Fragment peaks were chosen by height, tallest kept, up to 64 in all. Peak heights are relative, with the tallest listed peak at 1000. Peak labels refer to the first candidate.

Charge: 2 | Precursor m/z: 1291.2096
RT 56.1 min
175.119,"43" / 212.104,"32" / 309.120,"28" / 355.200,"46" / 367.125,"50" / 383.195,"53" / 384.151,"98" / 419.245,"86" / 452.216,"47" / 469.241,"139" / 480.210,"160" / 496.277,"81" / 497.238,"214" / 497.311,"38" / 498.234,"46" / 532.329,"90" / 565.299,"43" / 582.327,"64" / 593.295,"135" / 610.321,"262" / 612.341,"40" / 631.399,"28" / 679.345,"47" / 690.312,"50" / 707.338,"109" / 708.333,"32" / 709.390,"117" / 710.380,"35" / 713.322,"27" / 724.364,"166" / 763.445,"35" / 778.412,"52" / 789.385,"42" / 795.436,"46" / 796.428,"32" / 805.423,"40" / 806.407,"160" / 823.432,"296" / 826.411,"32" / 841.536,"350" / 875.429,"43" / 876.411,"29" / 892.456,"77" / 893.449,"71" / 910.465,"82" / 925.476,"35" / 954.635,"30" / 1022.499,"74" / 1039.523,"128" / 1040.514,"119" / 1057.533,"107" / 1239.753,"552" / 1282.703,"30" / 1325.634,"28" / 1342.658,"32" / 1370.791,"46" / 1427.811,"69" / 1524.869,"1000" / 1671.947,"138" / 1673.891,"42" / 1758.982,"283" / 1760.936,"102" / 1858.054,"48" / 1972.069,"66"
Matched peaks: 175.119 [y1 +R], 419.245 [y3 +LM], 532.329 [y4 +I], 631.399 [y5 +V], 841.536 [y7 +PL], 1239.753 [y11], 1370.791 [y12 +M], 1427.811 [y13 +G], 1524.869 [y14 +P], 1671.947 [y15 +F], 1758.982 [y16 +S], 1858.054 [y17 +V], 1972.069 [y18 +N], 212.104 [b2 +NP], 384.151 [b4 +DG], 497.238 [b5 +L], 610.321 [b6 +L], 724.364 [b7 +N], 823.432 [b8 +V], 910.465 [b9 +S], 1057.533 [b10 +F], 1342.658 [b13 +PGM], 309.120 [b3-H2O], 367.125 [b4-NH3], 480.210 [b5-NH3], 593.295 [b6-NH3], 707.338 [b7-NH3], 805.423 [b8-H2O], 806.407 [b8-NH3], 892.456 [b9-H2O], 893.449 [b9-NH3], 1039.523 [b10-H2O], 1040.514 [b10-NH3], 1325.634 [b13-NH3], 469.241 [a5], 582.327 [a6], 795.436 [a8], 1282.703 [precursor-NH3 2+], 383.195 [internal PDGL], 496.277 [internal PDGLL]
Call: NPDGLLNVSFPGMPSTIPLVILMR
Confidence: 99%
Modified residues: none
Elemental formula: C117H193N29O32S2
Precursor error: +9.2 ppm
Matched intensity: 83%
Bonds covered: 16 of 23
Protein: DNA-directed RNA polymerase (rpoB2, Q6LXJ0)
Position in protein: 203-226
Precursor neutral mass: 2580.405 Da
Stretches of unproven order: N1-P2, D3-G4, P14-I17, P18-L19, L22-M23

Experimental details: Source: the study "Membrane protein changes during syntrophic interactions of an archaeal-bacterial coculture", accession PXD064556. Species in the dataset: Nitratidesulfovibrio vulgaris str. Hildenborough and Methanococcus maripaludis S2. Conditions of this sample: treatment: monoculture; material: whole cells; medium: CCMA medium, anaerobic, 37 °C; time: stationary phase. The protease here was trypsin. The mass spectrometer used was Orbitrap Exploris 480, with HCD as the fragmentation method.